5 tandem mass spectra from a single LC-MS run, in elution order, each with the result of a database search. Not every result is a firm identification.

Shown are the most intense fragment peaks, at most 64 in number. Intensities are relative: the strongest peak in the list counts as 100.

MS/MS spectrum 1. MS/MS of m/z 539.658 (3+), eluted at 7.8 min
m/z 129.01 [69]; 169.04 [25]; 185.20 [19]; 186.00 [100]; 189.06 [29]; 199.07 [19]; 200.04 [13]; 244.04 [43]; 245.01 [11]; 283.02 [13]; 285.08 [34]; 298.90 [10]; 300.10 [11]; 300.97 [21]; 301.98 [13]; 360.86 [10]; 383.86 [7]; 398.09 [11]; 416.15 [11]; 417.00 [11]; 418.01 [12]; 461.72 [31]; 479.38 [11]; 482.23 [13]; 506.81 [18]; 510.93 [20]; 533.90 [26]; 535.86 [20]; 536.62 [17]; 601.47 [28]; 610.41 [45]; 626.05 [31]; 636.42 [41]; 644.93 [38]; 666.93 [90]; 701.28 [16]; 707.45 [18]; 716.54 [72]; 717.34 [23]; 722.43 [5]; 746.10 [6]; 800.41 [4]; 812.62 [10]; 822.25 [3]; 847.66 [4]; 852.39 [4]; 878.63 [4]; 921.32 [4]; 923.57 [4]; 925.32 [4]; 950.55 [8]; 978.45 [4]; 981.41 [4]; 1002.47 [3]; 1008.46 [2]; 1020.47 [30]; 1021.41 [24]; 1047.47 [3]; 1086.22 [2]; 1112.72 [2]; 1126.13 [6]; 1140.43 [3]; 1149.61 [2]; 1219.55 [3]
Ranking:
- GQVLAKPGTIK[+42.0106]PHTK, 80%
Neutral mass: 1615.952 Da
Annotation:
m/z 129.01 [69] [y1-H2O]; 169.04 [25] [b2-NH3]; 185.20 [19] [none]; 186.00 [100] [b2]; 189.06 [29] [none]; 199.07 [19] [none]; 200.04 [13] [none]; 244.04 [43] [none]; 245.01 [11] [none]; 283.02 [13] [none]; 285.08 [34] [b3]; 298.90 [10] [none]; 300.10 [11] [none]; 300.97 [21] [none]; 301.98 [13] [none]; 360.86 [10] [none]; 383.86 [7] [none]; 398.09 [11] [b4]; 416.15 [11] [none]; 417.00 [11] [none]; 418.01 [12] [none]; 461.72 [31] [none]; 479.38 [11] [none]; 482.23 [13] [y4]; 506.81 [18] [none]; 510.93 [20] [y9 2+]; 533.90 [26] [precursor-H2O 3+]; 535.86 [20] [none]; 536.62 [17] [none]; 601.47 [28] [y11-H2O 2+]; 610.41 [45] [y11 2+]; 626.05 [31] [none]; 636.42 [41] [none]; 644.93 [38] [none]; 666.93 [90] [y12 2+]; 701.28 [16] [none]; 707.45 [18] [y13-H2O 2+]; 716.54 [72] [y13 2+]; 717.34 [23] [none]; 722.43 [5] [none]; 746.10 [6] [none]; 800.41 [4] [none]; 812.62 [10] [none]; 822.25 [3] [none]; 847.66 [4] [none]; 852.39 [4] [b9]; 878.63 [4] [none]; 921.32 [4] [none]; 923.57 [4] [y8]; 925.32 [4] [none]; 950.55 [8] [none]; 978.45 [4] [none]; 981.41 [4] [none]; 1002.47 [3] [y9-H2O]; 1008.46 [2] [none]; 1020.47 [30] [y9]; 1021.41 [24] [y9 iso1]; 1047.47 [3] [none]; 1086.22 [2] [none]; 1112.72 [2] [none]; 1126.13 [6] [none]; 1140.43 [3] [none]; 1149.61 [2] [none]; 1219.55 [3] [y11]

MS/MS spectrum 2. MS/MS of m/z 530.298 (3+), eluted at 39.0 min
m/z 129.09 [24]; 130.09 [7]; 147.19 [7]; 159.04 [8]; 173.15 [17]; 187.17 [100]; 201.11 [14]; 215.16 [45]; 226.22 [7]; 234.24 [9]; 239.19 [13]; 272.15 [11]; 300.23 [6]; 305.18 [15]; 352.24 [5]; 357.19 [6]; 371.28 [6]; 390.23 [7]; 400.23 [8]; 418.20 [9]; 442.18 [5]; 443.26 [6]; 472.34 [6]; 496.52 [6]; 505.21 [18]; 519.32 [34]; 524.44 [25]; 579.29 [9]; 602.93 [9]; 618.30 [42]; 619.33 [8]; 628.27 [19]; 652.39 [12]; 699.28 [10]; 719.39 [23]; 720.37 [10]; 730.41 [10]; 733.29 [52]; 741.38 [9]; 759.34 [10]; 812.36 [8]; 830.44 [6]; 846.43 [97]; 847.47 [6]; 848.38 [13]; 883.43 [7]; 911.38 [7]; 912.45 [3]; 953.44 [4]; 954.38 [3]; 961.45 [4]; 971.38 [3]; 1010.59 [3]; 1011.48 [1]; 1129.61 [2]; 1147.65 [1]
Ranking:
- AEKIN[+0.9840]ALETVTIASK, 95%
PTMs: deamidation on N5; Elemental formula: C69H121N17O25; Explained intensity: 41%; Bonds covered: 12 of 14; Neutral mass: 1587.872 Da
Annotation:
m/z 129.09 [24] [y1-H2O]; 130.09 [7] [none]; 147.19 [7] [y1]; 159.04 [8] [none]; 173.15 [17] [a2]; 187.17 [100] [none]; 201.11 [14] [b2]; 215.16 [45] [none]; 226.22 [7] [none]; 234.24 [9] [y2]; 239.19 [13] [none]; 272.15 [11] [none]; 300.23 [6] [none]; 305.18 [15] [y3]; 352.24 [5] [none]; 357.19 [6] [none]; 371.28 [6] [b7 2+]; 390.23 [7] [none]; 400.23 [8] [y4-H2O]; 418.20 [9] [y4]; 442.18 [5] [b4]; 443.26 [6] [none]; 472.34 [6] [y9-H2O 2+]; 496.52 [6] [none]; 505.21 [18] [none]; 519.32 [34] [y5]; 524.44 [25] [precursor-H2O 3+]; 579.29 [9] [none]; 602.93 [9] [none]; 618.30 [42] [y6]; 619.33 [8] [y6 iso1]; 628.27 [19] [b6]; 652.39 [12] [none]; 699.28 [10] [none]; 719.39 [23] [y7]; 720.37 [10] [y7 iso1]; 730.41 [10] [none]; 733.29 [52] [none]; 741.38 [9] [b7]; 759.34 [10] [y14 2+]; 812.36 [8] [none]; 830.44 [6] [y8-H2O]; 846.43 [97] [none]; 847.47 [6] [none]; 848.38 [13] [y8]; 883.43 [7] [none]; 911.38 [7] [none]; 912.45 [3] [none]; 953.44 [4] [b9-H2O]; 954.38 [3] [b9-H2O iso1]; 961.45 [4] [y9]; 971.38 [3] [b9]; 1010.59 [3] [none]; 1011.48 [1] [none]; 1129.61 [2] [y11-H2O]; 1147.65 [1] [y11]

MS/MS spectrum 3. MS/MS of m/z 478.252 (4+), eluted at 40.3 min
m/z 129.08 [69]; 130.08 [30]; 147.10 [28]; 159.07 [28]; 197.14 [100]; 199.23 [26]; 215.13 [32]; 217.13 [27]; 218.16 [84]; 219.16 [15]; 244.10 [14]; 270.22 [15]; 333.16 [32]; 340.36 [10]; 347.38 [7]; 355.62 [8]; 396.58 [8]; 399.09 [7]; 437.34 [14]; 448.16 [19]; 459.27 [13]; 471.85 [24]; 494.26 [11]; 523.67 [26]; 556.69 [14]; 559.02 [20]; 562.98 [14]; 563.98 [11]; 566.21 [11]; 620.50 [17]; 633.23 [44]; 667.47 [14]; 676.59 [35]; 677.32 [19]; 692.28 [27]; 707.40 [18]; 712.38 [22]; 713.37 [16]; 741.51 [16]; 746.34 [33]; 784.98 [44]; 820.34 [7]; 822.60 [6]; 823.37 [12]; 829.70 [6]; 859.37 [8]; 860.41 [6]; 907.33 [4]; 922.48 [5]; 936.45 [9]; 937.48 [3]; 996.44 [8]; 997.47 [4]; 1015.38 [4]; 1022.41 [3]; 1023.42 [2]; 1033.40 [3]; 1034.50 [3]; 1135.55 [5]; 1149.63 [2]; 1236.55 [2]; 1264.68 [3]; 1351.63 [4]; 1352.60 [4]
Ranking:
- EIVSELDKHIIGQDN[+0.9840]AK, 98%
PTMs: deamidation on N15; Elemental formula: C82H136N22O30; Explained intensity: 46%; Bonds covered: 14 of 16; Neutral mass: 1908.979 Da
Annotation:
m/z 129.08 [69] [y1-H2O]; 130.08 [30] [none]; 147.10 [28] [y1]; 159.07 [28] [none]; 197.14 [100] [none]; 199.23 [26] [none]; 215.13 [32] [a2]; 217.13 [27] [none]; 218.16 [84] [y2]; 219.16 [15] [none]; 244.10 [14] [none]; 270.22 [15] [none]; 333.16 [32] [y3]; 340.36 [10] [none]; 347.38 [7] [none]; 355.62 [8] [none]; 396.58 [8] [none]; 399.09 [7] [none]; 437.34 [14] [none]; 448.16 [19] [y4]; 459.27 [13] [none]; 471.85 [24] [none]; 494.26 [11] [none]; 523.67 [26] [y14 3+]; 556.69 [14] [y15 3+]; 559.02 [20] [none]; 562.98 [14] [y10 2+]; 563.98 [11] [none]; 566.21 [11] [none]; 620.50 [17] [y11 2+]; 633.23 [44] [y6]; 667.47 [14] [none]; 676.59 [35] [y12 2+]; 677.32 [19] [none]; 692.28 [27] [none]; 707.40 [18] [none]; 712.38 [22] [none]; 713.37 [16] [none]; 741.51 [16] [y13 2+]; 746.34 [33] [y7]; 784.98 [44] [y14 2+]; 820.34 [7] [none]; 822.60 [6] [none]; 823.37 [12] [none]; 829.70 [6] [none]; 859.37 [8] [y8]; 860.41 [6] [none]; 907.33 [4] [none]; 922.48 [5] [none]; 936.45 [9] [none]; 937.48 [3] [none]; 996.44 [8] [y9]; 997.47 [4] [y9 iso1]; 1015.38 [4] [none]; 1022.41 [3] [none]; 1023.42 [2] [none]; 1033.40 [3] [none]; 1034.50 [3] [none]; 1135.55 [5] [none]; 1149.63 [2] [none]; 1236.55 [2] [none]; 1264.68 [3] [none]; 1351.63 [4] [none]; 1352.60 [4] [none]

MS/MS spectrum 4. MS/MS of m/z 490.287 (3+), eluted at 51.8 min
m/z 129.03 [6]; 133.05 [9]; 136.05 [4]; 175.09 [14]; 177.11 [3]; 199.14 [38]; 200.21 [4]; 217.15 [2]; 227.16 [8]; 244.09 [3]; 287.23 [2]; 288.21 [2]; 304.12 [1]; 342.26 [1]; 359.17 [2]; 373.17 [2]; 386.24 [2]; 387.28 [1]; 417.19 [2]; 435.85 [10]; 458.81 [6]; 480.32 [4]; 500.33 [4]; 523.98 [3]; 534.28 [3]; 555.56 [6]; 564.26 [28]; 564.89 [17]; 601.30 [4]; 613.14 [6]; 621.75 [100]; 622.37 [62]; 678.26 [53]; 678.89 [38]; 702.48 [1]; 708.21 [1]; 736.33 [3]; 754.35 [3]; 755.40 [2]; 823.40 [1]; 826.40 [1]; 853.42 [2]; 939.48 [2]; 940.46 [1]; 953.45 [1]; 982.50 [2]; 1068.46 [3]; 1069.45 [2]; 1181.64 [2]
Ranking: no peptide assigned
Neutral mass: 1467.839 Da

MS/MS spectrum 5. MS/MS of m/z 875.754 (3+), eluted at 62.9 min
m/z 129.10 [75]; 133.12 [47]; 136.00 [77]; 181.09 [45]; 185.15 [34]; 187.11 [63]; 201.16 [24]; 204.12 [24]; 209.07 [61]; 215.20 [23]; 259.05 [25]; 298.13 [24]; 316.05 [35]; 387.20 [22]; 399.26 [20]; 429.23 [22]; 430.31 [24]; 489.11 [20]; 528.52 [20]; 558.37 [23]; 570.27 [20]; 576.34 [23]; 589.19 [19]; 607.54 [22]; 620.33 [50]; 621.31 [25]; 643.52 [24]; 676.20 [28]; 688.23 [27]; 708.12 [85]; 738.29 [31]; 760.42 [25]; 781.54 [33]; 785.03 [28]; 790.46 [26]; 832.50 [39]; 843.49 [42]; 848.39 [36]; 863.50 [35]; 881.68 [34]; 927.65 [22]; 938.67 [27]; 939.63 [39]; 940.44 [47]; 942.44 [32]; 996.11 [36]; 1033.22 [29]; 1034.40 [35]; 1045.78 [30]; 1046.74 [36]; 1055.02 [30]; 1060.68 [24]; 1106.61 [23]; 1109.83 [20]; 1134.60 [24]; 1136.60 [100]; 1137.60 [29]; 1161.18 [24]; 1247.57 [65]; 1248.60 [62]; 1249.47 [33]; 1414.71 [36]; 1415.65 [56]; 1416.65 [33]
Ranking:
- AGEEFTIDVTFPEEYHAEN[+0.9840]LKGK, 60%
Neutral mass: 2624.240 Da
Annotation:
m/z 129.10 [75] [b2]; 133.12 [47] [none]; 136.00 [77] [imm Y]; 181.09 [45] [none]; 185.15 [34] [none]; 187.11 [63] [none]; 201.16 [24] [none]; 204.12 [24] [y2]; 209.07 [61] [none]; 215.20 [23] [none]; 259.05 [25] [none]; 298.13 [24] [none]; 316.05 [35] [none]; 387.20 [22] [b4]; 399.26 [20] [none]; 429.23 [22] [none]; 430.31 [24] [none]; 489.11 [20] [none]; 528.52 [20] [none]; 558.37 [23] [none]; 570.27 [20] [none]; 576.34 [23] [none]; 589.19 [19] [none]; 607.54 [22] [none]; 620.33 [50] [none]; 621.31 [25] [none]; 643.52 [24] [none]; 676.20 [28] [none]; 688.23 [27] [none]; 708.12 [85] [y12 2+]; 738.29 [31] [none]; 760.42 [25] [y7]; 781.54 [33] [none]; 785.03 [28] [none]; 790.46 [26] [y20 3+]; 832.50 [39] [y14 2+]; 843.49 [42] [none]; 848.39 [36] [none]; 863.50 [35] [b8]; 881.68 [34] [none]; 927.65 [22] [none]; 938.67 [27] [none]; 939.63 [39] [y16 2+]; 940.44 [47] [none]; 942.44 [32] [none]; 996.11 [36] [y17 2+]; 1033.22 [29] [none]; 1034.40 [35] [none]; 1045.78 [30] [none]; 1046.74 [36] [y18 2+]; 1055.02 [30] [none]; 1060.68 [24] [y9]; 1106.61 [23] [none]; 1109.83 [20] [none]; 1134.60 [24] [none]; 1136.60 [100] [none]; 1137.60 [29] [none]; 1161.18 [24] [none]; 1247.57 [65] [none]; 1248.60 [62] [none]; 1249.47 [33] [none]; 1414.71 [36] [none]; 1415.65 [56] [y12]; 1416.65 [33] [y12 iso1]

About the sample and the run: The peptides result from digestion with trypsin. The spectra come from Orbitrap Fusion, and fragmentation was by HCD. The fragment scans are low resolution (about ±0.5 m/z).